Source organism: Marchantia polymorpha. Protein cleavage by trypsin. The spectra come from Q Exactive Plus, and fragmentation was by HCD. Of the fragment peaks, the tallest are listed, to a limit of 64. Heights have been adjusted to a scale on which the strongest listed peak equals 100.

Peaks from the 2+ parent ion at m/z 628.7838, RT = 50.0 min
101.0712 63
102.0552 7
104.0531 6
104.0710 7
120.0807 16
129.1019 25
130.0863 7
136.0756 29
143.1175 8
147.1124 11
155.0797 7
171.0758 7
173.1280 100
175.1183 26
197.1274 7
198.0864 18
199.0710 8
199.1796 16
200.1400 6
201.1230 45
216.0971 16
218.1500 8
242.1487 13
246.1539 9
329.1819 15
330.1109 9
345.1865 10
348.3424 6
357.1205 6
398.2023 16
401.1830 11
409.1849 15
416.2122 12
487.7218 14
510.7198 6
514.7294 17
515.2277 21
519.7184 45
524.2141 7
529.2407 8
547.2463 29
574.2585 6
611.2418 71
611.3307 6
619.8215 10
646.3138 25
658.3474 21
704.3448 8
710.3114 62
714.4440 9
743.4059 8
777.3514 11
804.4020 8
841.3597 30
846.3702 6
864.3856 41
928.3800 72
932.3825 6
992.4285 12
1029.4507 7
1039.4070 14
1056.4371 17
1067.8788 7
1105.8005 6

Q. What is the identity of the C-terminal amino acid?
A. R = arginine.

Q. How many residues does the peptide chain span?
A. It contains 11 residues.

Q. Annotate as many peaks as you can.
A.
- y(1) +R, 175.1183
- y(3) +M(ox)S, 409.1849
- y(4) +D, 524.2141
- y(5) +S, 611.2418
- y(6) +V, 710.3114
- y(7) +M, 841.3597
- y(8) +S, 928.3800
- y(9) +Q, 1056.4371
- b(2) +SL, 201.1230
- b(3) +Q, 329.1819
- b(4) +S, 416.2122
- b(5) +M, 547.2463
- b(6) +V, 646.3138
- y(3)-CH4SO, 345.1865
- y(7)-CH4SO, 777.3514
- y(8)-CH4SO, 864.3856
- y(9)-NH3, 1039.4070
- y(9)-H2O++, 519.7184
- b(4)-H2O, 398.2023
- b(5)-H2O, 529.2407
- a(2), 173.1280
- int QS-H2O, 198.0864
- int QS, 216.0971
- int LQ, 242.1487
- imm. Q, 101.0712
- imm. M, 104.0531

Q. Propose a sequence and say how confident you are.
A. SLQSMVSDM(ox)SR
ID confidence: firm

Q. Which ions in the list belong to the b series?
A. b2, b3, b4, b5 and b6.

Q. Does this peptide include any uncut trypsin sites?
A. Zero missed sites.

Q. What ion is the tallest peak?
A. Peak at m/z 173.1280, assigned a(2): the first 2 residues (SL), charge 1+, minus CO.